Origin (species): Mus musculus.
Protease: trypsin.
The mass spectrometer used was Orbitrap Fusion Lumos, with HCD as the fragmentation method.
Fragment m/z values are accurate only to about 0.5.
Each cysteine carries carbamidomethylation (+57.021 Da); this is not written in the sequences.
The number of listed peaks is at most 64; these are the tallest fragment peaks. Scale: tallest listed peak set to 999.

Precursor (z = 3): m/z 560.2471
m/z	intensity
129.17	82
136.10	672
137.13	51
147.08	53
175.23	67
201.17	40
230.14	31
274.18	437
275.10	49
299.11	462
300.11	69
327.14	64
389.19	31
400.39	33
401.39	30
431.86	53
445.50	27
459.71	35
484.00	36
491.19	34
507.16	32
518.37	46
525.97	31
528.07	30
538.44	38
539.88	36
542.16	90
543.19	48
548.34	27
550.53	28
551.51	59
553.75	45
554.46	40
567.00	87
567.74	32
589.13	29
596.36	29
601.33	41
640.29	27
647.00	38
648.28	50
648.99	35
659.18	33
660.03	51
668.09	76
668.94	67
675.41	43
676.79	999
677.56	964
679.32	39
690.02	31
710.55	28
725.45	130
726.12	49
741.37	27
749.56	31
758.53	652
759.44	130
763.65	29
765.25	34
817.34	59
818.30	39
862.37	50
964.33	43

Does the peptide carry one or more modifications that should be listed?
No modification to report.

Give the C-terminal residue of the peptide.
R = arginine.

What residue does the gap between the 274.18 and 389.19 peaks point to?
The gap is 115.01, which matches aspartate (D), residue mass 115.03.

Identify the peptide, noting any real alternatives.
#1 YYGYRNPSCEDVR, 0.99

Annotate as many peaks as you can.
y11++ = 676.79 | imm Y = 136.10 | y12++ = 758.53 | a2 = 299.11 | y2 = 274.18 | y9++ = 567.00 | y1 = 175.23 | b2 = 327.14 | b6 = 817.34 | y7 = 862.37 | y10++ = 648.28 | y4 = 518.37 | b6 iso1 = 818.30 | y6 = 765.25 | y3 = 389.19

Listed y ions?
y1, y2, y3, y4, y6, y7, y9, y10, y11 and y12.

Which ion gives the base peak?
At m/z 676.79 the ion is y11++, which denotes the last 11 residues (GYRNPSCEDVR), charge 2+.

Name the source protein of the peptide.
7SK snRNA methylphosphate capping enzyme (Mepce, Q8K3A9), residues 398 to 410.